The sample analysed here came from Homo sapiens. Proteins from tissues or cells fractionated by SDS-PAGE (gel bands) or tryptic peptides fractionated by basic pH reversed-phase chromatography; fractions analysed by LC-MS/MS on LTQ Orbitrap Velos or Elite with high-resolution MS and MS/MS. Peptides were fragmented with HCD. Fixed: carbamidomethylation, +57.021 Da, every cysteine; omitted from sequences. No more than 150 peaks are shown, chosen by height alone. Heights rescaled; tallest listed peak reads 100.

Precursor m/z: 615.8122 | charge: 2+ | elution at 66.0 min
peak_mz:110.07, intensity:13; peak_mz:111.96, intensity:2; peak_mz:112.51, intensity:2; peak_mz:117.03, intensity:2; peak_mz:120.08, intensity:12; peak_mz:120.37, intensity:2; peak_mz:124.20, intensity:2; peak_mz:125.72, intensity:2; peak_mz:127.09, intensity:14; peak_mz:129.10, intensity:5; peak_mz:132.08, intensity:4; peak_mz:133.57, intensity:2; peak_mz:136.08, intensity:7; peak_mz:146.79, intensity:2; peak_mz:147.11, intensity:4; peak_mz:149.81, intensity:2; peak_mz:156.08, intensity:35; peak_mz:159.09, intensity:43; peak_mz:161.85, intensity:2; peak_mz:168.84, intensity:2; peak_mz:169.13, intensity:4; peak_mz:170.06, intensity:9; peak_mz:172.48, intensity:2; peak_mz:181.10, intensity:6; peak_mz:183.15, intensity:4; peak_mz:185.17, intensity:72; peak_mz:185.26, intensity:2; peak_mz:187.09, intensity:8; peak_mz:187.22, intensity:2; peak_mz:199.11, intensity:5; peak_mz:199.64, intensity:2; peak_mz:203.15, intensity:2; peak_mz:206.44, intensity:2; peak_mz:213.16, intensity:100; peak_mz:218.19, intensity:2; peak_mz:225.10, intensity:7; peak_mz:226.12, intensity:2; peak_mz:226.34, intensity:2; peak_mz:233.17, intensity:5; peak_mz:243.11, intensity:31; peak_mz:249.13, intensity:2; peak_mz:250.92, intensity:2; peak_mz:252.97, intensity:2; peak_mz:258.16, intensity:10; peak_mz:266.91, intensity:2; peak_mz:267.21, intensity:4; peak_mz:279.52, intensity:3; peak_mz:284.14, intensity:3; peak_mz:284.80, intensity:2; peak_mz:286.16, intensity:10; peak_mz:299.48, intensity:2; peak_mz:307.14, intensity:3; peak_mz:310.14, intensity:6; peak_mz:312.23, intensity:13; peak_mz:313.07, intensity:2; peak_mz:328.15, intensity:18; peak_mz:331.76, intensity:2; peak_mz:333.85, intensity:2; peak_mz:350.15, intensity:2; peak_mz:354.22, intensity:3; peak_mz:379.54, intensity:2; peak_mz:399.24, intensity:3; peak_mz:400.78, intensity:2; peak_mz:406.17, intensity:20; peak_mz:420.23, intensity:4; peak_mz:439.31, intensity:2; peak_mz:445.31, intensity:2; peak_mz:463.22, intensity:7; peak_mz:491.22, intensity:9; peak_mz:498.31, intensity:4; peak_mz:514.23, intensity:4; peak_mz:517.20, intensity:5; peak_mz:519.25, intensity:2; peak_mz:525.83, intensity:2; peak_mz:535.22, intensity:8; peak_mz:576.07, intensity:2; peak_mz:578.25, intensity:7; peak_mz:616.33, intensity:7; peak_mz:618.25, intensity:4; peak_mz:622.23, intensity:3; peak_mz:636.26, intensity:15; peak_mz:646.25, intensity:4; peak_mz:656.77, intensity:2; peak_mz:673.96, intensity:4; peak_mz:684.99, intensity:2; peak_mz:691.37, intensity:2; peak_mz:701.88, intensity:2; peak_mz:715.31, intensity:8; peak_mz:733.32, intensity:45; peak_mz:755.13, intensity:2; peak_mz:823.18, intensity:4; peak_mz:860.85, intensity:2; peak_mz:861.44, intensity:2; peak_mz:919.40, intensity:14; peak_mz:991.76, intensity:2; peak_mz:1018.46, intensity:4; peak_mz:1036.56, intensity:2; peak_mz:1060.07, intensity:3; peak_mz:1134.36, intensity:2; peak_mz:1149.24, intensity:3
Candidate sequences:
- VLVWPTEYSH	very strong, 99%
Chemical formula: C59H83N13O16; Bonds covered: 8 of 9; Observed mass: 1229.610 Da; Residues whose order the peaks leave open: V1-L2
Fragment annotation: 110.07 (imm(H)) | 136.08 (imm(Y)) | 156.08 (y(1)) | 159.09 (imm(W)) | 181.10 (internal PT-H2O) | 185.17 (a(2)) | 199.11 (internal PT) | 213.16 (b(2)) | 225.10 (y(2)-H2O) | 243.11 (y(2)) | 258.16 (internal VW-CO) | 284.14 (internal WP) | 286.16 (internal VW) | 310.14 (internal PTE-H2O) | 312.23 (b(3)) | 328.15 (internal PTE) | 399.24 (internal LVW) | 406.17 (y(3)) | 491.22 (internal PTEY) | 498.31 (b(4)) | 514.23 (internal WPTE) | 517.20 (y(4)-H2O) | 535.22 (y(4)) | 578.25 (internal PTEYS) | 618.25 (y(5)-H2O) | 636.26 (y(5)) | 715.31 (y(6)-H2O) | 733.32 (y(6)) | 919.40 (y(7)) | 1018.46 (y(8))